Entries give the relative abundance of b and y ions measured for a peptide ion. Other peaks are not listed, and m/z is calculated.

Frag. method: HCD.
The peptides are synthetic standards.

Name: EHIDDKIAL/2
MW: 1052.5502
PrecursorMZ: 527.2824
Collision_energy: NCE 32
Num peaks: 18
132.102 32 y1
203.139 56 y2
267.109 100 b2
316.223 3 y3
369.674 3 b6++
380.193 34 b3
426.217 7 b7++
444.318 5 y4
461.735 13 b8++
462.761 27 y8++
495.220 9 b4
559.345 8 y5
610.247 18 b5
674.372 21 y6
738.342 31 b6
787.456 22 y7
851.426 13 b7
922.463 5 b8

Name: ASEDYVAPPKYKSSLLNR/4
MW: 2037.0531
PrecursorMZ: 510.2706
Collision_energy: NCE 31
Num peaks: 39
159.076 11 b2
175.119 2 y1
258.169 1 y4++
288.119 1 b3
289.162 2 y2
345.201 1 y6++
402.246 4 y3
402.572 1 y10+++
403.146 2 b4
409.248 1 y7++
434.922 13 y11+++
458.602 3 y12+++
490.780 1 y8++
491.624 1 y13+++
515.330 3 y4
545.979 2 y14+++
554.827 3 y9++
566.209 2 b5
584.321 2 y15+++
602.362 4 y5
603.354 23 y10++
621.988 1 b17+++
627.335 1 y16+++
651.880 100 y11++
656.346 1 y17+++
665.278 1 b6
687.399 49 y12++
689.394 10 y6
736.933 14 y13++
817.489 3 y7
818.464 7 y14++
875.978 7 y15++
932.478 1 b17++
940.499 1 y16++
980.552 5 y8
1108.647 1 y9
1205.700 6 y10
1302.753 1 y11
1373.790 1 y12

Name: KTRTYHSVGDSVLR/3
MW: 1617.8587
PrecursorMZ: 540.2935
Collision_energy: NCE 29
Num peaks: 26
175.119 17 y1
230.150 1 b2
288.203 3 y2
325.685 1 b5++
373.214 2 y7++
387.271 2 y3
394.214 95 b6++
416.730 3 y8++
437.730 61 b7++
474.303 26 y4
485.259 11 y9++
487.264 44 b8++
515.775 9 b9++
573.289 15 b10++
589.330 13 y5
616.805 3 b11++
617.315 4 y11++
646.352 100 y6
650.362 6 b5
666.339 6 b12++
695.365 3 y12++
722.881 4 b13++
745.420 36 y7
745.889 13 y13++
787.421 13 b6
832.452 44 y8

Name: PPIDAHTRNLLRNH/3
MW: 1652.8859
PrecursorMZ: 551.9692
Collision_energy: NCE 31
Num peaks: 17
156.077 12 y1
195.113 2 b2
270.120 1 y2
308.197 1 b3
423.224 5 b4
444.738 1 b8++
461.770 1 y7++
512.294 3 y8++
539.305 1 y4
580.823 4 y9++
616.342 22 y10++
652.389 1 y5
673.855 33 y11++
692.894 2 b12++
730.397 25 y12++
766.432 1 y6
778.924 100 y13++

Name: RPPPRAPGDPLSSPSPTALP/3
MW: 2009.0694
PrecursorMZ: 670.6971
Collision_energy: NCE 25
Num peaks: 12
116.071 42 y1
229.155 20 y2
472.757 24 b9++
577.825 6 b11++
621.341 5 b12++
664.857 35 b13++
756.900 79 b15++
855.950 18 b17++
856.441 16 y9
891.468 100 b18++
944.506 15 b9
948.010 82 b19++

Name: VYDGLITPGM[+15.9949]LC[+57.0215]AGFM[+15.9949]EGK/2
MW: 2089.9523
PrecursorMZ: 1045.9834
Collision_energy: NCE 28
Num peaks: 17
204.134 5 y2
263.139 6 b2
378.166 7 b3
435.187 12 b4
480.212 5 y4
548.271 43 b5
661.356 16 b6
665.285 19 y12++
684.302 13 y6
715.809 12 y13++
755.339 9 y7
762.403 15 b7
915.370 11 y8
1232.511 7 y11
1329.564 100 y12
1430.611 57 y13
1543.695 13 y14

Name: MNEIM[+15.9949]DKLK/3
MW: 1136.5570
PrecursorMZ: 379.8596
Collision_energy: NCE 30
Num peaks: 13
147.113 100 y1
246.091 21 b2
260.197 57 y2
325.681 24 y5++
375.133 9 b3
382.223 34 y6++
388.292 45 y3
446.744 4 y7++
503.319 46 y4
503.766 16 y8++
650.354 84 y5
763.438 59 y6
892.481 11 y7

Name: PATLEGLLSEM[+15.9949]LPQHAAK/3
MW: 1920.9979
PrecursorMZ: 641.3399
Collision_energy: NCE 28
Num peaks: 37
147.113 13 y1
169.097 45 b2
218.150 12 y2
270.145 27 b3
289.187 12 y3
326.182 26 y6++
382.724 4 y7++
383.229 17 b4
426.246 10 y4
456.242 11 y8++
512.271 21 b5
520.763 9 y9++
554.305 6 y5
564.279 23 y10++
569.293 9 b6
620.821 16 y11++
651.357 100 y6
677.363 5 y12++
682.377 35 b7
705.874 37 y13++
764.441 20 y7
770.395 31 y14++
795.461 22 b8
817.416 11 b15++
826.937 23 y15++
852.935 5 b16++
877.461 80 y16++
882.493 5 b9
888.453 7 b17++
911.477 16 y8
912.980 31 y17++
1011.536 6 b10
1040.519 7 y9
1127.551 20 y10
1158.571 7 b11
1240.635 4 y11
1271.655 3 b12

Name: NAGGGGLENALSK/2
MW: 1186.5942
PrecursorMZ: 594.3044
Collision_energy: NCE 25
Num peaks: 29
147.113 5 y1
186.087 100 b2
234.145 24 y2
243.109 15 b3
300.130 13 b4
347.229 8 y3
357.152 5 b5
387.721 1 y7++
414.173 2 b6
416.232 1 y8++
418.266 5 y4
444.743 3 y9++
473.254 4 y10++
501.764 19 y11++
527.257 3 b7
532.309 11 y5
537.283 24 y12++
656.300 3 b8
661.352 21 y6
770.343 1 b9
774.436 7 y7
831.457 12 y8
841.380 2 b10
888.479 18 y9
945.500 26 y10
954.464 2 b11
1002.521 85 y11
1041.496 1 b12
1073.559 2 y12

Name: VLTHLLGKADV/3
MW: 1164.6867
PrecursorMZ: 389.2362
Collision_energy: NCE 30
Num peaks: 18
118.086 10 y1
213.160 8 b2
226.137 1 b4++
233.113 22 y2
304.150 4 y3
314.207 1 b3
426.751 100 y8++
432.245 12 y4
451.266 5 b4
477.274 44 y9++
489.267 47 y5
524.811 7 b10++
533.816 23 y10++
564.350 2 b5
602.351 49 y6
715.435 37 y7
852.494 8 y8
953.541 1 y9

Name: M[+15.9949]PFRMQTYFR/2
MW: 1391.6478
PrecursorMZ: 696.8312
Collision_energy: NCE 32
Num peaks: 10
175.119 100 y1
485.251 13 y3
536.241 14 b8++
586.298 19 y4
623.313 41 y9++
679.305 32 b5
714.357 24 y5
845.397 43 y6
1071.475 15 b8
1218.543 15 b9